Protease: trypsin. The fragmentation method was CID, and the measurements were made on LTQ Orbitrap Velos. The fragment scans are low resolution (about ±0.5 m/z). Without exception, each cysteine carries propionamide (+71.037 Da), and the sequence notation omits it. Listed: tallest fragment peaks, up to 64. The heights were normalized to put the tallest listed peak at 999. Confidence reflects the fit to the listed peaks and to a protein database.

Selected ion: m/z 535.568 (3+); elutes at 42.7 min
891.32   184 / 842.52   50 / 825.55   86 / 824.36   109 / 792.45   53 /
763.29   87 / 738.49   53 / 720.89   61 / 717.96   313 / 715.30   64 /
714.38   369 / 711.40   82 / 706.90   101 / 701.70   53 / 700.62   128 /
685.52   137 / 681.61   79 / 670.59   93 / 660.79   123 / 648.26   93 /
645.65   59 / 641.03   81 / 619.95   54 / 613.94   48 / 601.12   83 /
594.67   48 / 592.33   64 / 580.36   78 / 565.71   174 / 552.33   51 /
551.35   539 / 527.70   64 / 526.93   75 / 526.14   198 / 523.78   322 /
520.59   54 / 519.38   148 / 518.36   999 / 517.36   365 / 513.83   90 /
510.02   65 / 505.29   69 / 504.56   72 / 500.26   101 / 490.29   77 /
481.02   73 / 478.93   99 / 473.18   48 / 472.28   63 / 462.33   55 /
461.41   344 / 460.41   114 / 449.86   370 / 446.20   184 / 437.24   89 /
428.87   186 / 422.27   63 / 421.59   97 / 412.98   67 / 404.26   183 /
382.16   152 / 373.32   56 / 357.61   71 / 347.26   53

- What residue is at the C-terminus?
  Lysine (K)

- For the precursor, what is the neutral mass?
  1603.682 Da, which is the difference m/z − 1.00728 multiplied by 3.

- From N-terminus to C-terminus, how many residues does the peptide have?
  It has 13 residues.

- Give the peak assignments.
  - 347.26: y3+ +SIK
- 404.26: y4+ +G
- 551.35: y5+ +F
- 714.38: y6+ +Y
- 842.52: y7+ +Q
- 421.59: y7++
- 648.26: b5+
- 763.29: b6+ +D
- 382.16: b6++
- 891.32: b7+ +Q
- 446.20: b7++
- 437.24: b7-H2O++
- 552.33: y5+ M+1
- 715.30: y6+ M+1

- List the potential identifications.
  DQQM(ox)EDQYFGSIK
P(correct): 99%
Runners-up: none close

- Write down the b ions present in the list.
  b5, b6 and b7.

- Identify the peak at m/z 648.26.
  The signal at m/z 648.26 is annotated b5+: the first 5 residues (DQQME), charge 1+.